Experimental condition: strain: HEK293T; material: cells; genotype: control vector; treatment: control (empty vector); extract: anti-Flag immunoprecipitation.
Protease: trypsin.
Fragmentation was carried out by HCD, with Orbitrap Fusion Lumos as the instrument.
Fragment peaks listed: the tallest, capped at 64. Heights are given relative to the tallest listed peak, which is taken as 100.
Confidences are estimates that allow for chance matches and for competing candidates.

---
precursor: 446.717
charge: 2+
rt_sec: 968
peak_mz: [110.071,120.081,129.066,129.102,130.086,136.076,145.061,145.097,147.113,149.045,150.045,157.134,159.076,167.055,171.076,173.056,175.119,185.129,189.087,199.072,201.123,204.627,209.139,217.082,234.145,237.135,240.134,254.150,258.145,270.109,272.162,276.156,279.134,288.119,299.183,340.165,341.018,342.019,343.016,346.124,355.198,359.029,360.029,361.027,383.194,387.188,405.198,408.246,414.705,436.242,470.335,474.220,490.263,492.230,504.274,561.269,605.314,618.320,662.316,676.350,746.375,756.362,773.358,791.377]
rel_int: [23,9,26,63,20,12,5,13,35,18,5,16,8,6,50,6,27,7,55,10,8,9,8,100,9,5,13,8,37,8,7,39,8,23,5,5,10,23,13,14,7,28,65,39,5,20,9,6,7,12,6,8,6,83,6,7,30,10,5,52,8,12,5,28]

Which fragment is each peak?
147.113,y1 +K
276.156,y2 +E
405.198,y3 +E
492.230,y4 +S
605.314,y5 +I
676.350,y6 +A
791.377,y7 +D
217.082,b2 +TD
288.119,b3 +A
129.102,y1-18
130.086,y1-17
258.145,y2-18
387.188,y3-18
474.220,y4-18
199.072,b2-18
270.109,b3-18
383.194,b4-18
189.087,a2
157.134,internal AI-28
185.129,internal AI
201.123,internal IS
254.150,internal AIS-18
272.162,internal AIS
346.124,internal SEE

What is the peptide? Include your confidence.
#1 TDAISEEK (secure, 99%)